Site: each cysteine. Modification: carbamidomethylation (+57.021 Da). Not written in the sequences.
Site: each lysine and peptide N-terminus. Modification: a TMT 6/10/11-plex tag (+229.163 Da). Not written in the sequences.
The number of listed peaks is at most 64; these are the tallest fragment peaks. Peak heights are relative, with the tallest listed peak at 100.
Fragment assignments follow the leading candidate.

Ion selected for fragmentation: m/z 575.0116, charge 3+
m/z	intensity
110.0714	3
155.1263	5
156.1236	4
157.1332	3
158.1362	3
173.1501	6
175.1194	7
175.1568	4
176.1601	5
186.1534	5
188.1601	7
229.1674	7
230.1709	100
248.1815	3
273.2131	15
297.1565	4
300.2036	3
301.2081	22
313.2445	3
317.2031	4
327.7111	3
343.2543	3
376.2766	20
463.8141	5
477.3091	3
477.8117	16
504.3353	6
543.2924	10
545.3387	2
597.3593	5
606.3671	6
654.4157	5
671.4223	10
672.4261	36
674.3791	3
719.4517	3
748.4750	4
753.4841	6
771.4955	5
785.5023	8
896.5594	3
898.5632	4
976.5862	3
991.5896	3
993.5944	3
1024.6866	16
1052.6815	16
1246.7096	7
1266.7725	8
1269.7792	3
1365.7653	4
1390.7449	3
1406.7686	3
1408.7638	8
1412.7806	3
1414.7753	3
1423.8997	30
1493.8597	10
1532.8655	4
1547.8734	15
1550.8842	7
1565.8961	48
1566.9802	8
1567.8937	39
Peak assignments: y1 +K 376.2766 | y3 +ET 606.3671 | y4 +L 719.4517 | b1 +S 317.2031 | b7 1246.7096 | b8 2+ +T 674.3791 | cleaved tag 230.1709
Assignment: SSENKLETK 0.90
Modified residues: only the fixed ones | Theoretical neutral mass: 1722.0132 Da | Mass error: -0.1 ppm | Share of listed intensity explained: 23% | Order taken from the database: S2-K5

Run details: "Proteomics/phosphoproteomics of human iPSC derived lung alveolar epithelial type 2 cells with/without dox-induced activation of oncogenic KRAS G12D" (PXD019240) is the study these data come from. Species sampled: Homo sapiens. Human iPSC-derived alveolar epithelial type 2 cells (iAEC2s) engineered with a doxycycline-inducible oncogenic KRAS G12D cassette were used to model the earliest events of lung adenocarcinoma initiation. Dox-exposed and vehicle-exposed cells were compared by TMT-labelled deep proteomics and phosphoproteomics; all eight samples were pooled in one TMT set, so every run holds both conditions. The sample: strain: iPSC line with NKX2-1 GFP and SFTPC tdTomato reporters; material: iPSC-derived alveolar epithelial type 2 cells; genotype: doxycycline-inducible KRAS G12D in AAVS1; extract: whole proteome; tmt mix: doxycycline vs vehicle. Digestion enzyme: trypsin. Acquired on Q Exactive HF-X. Where isotope peaks gave a fragment's charge, it was converted to its singly charged m/z.